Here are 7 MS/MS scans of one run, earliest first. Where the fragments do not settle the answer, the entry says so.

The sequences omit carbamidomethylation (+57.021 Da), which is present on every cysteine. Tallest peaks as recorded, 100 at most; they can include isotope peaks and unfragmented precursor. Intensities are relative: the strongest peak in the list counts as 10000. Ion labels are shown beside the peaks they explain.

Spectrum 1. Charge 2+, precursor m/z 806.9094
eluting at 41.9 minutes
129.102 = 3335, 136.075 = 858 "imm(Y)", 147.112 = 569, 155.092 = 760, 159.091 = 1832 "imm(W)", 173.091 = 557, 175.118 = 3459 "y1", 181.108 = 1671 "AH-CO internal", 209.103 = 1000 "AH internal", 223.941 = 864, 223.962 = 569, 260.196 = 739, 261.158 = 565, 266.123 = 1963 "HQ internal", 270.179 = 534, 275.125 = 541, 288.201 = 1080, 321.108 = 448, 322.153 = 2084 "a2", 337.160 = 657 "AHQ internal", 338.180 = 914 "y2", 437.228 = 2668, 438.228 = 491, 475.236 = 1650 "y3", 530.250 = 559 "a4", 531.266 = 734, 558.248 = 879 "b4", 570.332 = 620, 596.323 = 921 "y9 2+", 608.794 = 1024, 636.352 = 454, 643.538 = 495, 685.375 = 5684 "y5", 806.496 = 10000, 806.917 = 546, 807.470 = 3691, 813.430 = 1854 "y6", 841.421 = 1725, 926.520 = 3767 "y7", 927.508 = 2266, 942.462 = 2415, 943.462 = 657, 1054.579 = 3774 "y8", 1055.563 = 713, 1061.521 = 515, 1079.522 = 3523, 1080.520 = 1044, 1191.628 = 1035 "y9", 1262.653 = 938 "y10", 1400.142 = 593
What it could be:
- WYAHQLQPIHYR at M+1 | 99%

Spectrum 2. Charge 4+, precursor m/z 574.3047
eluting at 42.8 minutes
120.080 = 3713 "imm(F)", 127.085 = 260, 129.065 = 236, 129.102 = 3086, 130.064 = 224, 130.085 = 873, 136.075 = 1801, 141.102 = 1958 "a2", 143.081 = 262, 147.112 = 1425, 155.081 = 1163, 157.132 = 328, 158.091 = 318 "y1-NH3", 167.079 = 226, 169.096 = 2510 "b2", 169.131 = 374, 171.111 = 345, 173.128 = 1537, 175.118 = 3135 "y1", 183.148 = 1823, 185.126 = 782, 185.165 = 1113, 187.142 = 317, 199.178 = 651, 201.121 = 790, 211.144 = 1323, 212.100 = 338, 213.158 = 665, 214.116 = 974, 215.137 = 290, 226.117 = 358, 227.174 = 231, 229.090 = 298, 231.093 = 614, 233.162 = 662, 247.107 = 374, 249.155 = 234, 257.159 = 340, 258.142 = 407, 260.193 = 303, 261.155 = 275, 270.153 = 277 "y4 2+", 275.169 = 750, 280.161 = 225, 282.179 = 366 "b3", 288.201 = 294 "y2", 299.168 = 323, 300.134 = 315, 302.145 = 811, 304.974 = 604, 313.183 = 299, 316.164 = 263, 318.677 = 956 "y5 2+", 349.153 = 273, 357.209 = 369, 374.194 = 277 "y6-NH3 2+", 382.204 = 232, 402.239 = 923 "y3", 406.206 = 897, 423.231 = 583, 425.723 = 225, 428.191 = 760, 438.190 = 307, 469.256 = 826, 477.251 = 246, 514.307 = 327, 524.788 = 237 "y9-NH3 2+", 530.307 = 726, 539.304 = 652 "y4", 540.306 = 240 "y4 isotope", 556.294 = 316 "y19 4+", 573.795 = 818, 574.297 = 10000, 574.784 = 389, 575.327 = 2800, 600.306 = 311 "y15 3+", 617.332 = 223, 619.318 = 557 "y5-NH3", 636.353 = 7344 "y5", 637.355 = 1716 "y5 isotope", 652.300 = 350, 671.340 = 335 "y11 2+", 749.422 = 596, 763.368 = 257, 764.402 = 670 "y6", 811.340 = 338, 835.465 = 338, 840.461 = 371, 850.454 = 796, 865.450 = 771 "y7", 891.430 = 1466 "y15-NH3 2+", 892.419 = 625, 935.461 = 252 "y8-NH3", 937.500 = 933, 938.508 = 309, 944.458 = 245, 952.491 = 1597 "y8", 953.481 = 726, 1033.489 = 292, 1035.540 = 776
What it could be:
- APLVNNNKTEFLSTQPHNLR at M+1 | 98%

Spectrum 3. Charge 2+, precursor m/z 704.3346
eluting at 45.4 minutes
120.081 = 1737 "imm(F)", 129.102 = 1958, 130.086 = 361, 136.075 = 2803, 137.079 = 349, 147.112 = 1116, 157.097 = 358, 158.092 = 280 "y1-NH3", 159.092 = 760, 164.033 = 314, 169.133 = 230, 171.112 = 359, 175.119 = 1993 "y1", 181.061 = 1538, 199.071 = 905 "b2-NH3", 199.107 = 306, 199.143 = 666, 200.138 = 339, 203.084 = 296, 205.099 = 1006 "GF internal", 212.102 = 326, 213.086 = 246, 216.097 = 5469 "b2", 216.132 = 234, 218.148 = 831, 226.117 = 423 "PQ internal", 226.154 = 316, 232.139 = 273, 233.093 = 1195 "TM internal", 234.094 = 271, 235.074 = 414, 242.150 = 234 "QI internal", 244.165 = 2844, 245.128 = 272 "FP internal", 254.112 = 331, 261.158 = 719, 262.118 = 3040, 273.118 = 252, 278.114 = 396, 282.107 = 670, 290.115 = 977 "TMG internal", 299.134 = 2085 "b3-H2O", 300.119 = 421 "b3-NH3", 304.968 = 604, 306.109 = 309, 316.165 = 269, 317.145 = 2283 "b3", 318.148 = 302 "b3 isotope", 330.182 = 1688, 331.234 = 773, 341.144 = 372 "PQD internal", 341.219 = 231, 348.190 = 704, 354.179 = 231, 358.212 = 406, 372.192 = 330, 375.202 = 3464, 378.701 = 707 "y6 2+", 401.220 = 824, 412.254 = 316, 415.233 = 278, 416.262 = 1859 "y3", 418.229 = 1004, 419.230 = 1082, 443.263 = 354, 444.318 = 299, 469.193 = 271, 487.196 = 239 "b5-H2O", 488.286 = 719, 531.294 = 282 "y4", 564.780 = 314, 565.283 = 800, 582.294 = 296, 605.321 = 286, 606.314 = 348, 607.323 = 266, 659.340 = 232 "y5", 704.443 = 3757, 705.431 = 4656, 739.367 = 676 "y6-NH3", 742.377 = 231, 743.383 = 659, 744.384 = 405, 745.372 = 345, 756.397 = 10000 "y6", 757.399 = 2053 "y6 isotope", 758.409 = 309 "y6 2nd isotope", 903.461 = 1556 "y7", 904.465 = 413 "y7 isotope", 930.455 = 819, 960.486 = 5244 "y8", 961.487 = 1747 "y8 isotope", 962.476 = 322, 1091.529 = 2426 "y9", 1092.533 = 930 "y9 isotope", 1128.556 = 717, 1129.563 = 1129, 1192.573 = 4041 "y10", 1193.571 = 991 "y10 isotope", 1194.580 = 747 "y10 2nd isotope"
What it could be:
- SQTMGFPQDQIR | 99%

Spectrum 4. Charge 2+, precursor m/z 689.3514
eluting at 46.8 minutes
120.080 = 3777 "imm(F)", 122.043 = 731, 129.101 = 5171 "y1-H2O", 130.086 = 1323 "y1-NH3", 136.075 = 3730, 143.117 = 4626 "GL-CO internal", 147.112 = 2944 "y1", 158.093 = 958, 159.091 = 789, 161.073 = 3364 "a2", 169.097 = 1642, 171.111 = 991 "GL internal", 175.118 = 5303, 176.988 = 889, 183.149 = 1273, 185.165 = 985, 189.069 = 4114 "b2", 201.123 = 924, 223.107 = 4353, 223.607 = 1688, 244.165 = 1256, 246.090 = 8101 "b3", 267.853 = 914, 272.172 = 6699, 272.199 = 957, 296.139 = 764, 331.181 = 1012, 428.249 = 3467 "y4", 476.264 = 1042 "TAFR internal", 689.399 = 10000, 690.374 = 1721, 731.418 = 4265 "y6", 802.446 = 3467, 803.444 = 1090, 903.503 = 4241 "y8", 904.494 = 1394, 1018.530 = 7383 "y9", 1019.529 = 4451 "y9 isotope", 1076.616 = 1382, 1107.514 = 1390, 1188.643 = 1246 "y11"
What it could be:
- GMGLDTAFRPPSK at M+1 | 99%

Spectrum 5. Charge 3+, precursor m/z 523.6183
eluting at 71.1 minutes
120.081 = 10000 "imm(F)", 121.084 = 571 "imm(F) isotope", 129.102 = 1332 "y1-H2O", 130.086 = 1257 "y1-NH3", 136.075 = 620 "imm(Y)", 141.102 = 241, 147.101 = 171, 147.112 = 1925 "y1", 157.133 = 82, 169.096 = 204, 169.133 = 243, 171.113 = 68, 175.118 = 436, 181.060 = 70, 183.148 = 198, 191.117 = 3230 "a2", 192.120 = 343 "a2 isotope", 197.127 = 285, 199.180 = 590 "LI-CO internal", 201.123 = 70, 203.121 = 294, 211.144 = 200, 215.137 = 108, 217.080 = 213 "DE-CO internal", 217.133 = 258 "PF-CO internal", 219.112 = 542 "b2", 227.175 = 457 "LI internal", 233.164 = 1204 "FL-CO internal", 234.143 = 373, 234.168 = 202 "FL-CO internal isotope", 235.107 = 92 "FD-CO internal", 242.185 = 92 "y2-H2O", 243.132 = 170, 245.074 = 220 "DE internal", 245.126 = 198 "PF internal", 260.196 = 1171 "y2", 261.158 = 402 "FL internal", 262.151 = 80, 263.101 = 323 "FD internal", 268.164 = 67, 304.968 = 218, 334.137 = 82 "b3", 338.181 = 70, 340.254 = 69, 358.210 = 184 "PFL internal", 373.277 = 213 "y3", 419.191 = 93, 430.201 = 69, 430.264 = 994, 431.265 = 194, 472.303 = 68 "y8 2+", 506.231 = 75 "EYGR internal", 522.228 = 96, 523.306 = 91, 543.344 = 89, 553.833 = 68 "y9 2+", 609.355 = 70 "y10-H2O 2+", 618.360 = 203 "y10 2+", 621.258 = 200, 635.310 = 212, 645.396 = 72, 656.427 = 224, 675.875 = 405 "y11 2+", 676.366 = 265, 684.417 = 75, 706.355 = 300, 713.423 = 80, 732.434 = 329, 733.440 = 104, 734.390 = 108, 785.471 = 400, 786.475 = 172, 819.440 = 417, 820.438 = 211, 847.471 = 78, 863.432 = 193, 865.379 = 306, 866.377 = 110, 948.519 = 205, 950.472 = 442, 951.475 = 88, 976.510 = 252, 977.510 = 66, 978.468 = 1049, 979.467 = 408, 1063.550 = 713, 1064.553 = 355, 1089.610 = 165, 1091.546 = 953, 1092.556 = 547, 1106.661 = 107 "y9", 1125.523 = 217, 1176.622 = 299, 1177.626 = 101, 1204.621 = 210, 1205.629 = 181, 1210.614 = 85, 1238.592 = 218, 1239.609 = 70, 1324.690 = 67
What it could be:
- AFDEYGRPFLIIK | 99%

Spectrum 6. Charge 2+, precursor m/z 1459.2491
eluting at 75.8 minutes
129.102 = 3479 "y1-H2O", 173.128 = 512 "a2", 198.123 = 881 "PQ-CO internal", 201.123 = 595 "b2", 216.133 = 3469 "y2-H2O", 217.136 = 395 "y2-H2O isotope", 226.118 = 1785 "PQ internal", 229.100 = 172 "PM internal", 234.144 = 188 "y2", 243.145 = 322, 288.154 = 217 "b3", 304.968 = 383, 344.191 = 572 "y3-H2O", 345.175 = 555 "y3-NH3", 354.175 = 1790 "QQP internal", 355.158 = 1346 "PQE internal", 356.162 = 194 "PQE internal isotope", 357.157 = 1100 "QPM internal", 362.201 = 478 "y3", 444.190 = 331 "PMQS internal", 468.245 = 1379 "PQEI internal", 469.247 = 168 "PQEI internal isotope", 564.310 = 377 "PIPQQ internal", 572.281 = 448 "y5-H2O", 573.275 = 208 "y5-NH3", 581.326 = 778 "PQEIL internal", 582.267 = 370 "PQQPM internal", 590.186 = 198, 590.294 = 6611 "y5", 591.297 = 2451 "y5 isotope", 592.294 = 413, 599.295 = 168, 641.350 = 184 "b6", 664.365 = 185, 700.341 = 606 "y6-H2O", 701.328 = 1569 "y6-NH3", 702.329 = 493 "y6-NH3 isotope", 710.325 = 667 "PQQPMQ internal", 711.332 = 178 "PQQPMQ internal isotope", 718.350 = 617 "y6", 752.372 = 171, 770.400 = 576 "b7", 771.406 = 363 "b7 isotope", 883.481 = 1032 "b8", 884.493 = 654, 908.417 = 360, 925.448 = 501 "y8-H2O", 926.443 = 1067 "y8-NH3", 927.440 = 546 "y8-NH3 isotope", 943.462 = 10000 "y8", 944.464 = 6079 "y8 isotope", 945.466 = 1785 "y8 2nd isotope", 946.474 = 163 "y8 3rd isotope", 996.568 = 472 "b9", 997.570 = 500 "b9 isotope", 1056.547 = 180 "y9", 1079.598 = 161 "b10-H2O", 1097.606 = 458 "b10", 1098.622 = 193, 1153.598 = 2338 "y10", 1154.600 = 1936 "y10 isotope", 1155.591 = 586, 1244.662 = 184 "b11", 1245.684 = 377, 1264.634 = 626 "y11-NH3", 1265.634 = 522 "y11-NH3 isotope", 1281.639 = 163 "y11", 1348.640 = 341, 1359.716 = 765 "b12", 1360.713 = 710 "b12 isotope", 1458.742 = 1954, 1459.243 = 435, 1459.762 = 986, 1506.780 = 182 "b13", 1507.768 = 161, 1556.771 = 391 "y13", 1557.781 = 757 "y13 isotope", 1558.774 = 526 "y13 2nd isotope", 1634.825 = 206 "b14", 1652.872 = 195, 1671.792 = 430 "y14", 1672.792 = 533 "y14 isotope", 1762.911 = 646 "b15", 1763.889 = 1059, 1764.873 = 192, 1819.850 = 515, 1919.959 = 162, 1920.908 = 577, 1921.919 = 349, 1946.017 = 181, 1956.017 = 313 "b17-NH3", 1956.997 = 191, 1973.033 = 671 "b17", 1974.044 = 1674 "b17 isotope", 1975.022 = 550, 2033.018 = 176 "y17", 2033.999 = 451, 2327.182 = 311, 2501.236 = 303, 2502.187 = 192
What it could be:
- SLSKPQEILTFDFQQPIPQQPMQSK at M+2 | 55%
- SLSKPQEILTFDFQ(+0.98)QPIPQQPMQSK at M+1 | 30%
- SLSKPQEILTFDFQQ(+0.98)PIPQQPMQSK at M+1 | 10%
The 1 Da shift has two readings: isotope or deamidation.

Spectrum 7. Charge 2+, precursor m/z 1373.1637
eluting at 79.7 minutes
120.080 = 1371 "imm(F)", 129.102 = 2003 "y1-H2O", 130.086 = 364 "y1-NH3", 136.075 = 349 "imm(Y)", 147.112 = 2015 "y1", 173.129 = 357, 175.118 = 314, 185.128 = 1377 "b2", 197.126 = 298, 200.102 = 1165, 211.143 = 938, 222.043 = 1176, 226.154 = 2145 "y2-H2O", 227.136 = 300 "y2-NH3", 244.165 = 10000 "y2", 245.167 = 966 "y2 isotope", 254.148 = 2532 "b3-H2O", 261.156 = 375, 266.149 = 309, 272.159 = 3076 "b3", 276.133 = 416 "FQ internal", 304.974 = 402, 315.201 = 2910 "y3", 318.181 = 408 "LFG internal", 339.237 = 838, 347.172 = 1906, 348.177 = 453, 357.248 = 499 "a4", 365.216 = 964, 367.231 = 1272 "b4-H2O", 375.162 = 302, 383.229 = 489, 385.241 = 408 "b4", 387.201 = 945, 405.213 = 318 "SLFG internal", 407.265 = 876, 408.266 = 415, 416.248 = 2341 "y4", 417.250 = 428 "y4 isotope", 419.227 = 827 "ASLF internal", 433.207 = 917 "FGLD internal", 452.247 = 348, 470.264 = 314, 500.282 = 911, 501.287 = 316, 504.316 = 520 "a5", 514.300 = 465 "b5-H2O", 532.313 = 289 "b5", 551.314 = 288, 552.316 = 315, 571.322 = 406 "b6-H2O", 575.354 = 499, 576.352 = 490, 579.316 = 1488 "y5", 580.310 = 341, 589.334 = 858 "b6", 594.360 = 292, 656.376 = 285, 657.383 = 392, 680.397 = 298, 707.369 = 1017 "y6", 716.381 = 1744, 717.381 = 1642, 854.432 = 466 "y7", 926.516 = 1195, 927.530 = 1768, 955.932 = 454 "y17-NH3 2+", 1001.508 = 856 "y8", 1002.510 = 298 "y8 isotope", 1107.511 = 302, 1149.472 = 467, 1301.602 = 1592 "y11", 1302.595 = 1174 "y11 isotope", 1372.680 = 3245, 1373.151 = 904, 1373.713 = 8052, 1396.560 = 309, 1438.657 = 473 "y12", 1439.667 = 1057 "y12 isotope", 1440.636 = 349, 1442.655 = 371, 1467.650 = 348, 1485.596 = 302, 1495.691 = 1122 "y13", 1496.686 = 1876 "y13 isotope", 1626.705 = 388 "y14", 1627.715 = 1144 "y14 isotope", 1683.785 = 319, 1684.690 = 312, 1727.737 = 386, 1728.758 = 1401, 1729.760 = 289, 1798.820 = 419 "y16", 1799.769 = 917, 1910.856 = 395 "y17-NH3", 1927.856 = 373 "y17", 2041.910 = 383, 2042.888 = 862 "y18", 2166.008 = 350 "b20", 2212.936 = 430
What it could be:
- LASLFGLDQ(+0.98)ATMGHGNEFFQYTAPK at M+1 | 50%
- LASLFGLDQATMGHGNEFFQYTAPK at M+2 | 30%
The 1 Da shift has two readings: isotope or deamidation.

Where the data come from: Species sampled: Mus musculus. The sample: material: male germ cells; fraction: fraction 5. For digestion, trypsin was used. Setup: Q Exactive HF, HCD.